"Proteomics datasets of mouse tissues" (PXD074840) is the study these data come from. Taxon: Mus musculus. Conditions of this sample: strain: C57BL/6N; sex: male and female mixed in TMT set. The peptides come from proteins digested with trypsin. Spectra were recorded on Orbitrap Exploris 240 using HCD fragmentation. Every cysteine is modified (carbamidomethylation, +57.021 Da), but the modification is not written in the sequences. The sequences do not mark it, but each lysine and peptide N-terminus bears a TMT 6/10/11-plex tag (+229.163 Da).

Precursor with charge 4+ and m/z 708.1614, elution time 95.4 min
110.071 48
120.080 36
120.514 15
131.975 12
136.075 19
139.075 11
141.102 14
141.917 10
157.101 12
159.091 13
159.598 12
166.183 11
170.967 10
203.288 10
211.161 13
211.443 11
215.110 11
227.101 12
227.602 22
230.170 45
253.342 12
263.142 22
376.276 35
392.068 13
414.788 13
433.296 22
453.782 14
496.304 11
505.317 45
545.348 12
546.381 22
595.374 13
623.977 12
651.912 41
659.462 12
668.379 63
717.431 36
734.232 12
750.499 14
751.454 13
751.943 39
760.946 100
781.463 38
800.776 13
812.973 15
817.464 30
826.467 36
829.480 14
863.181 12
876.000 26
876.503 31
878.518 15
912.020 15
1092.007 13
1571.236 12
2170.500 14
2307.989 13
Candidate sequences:
* QIKPYTLMSMVANLLYEK - high
PTMs: only the fixed ones; Elemental formula: C122[13C]12H220N25[15N]3O33S2; Monoisotopic mass: 2828.6153 Da; Share of listed intensity explained: 50%; Bonds covered: 11 of 17; Organism: Mus musculus; Neutral mass: 2828.616 Da
Annotated peaks: imm Y at 136.075; intact tag at 230.170; y1 at 376.276; b3²⁺ at 414.788; y2 at 505.317; b6²⁺ at 595.374; b7²⁺ at 651.912; y3 at 668.379; b8²⁺ at 717.431; b9-H2O²⁺ at 751.943; b9²⁺ at 760.946; y4 at 781.463; b10-H2O²⁺ at 817.464; b10²⁺ at 826.467; b11²⁺ at 876.000; b11²⁺+i at 876.503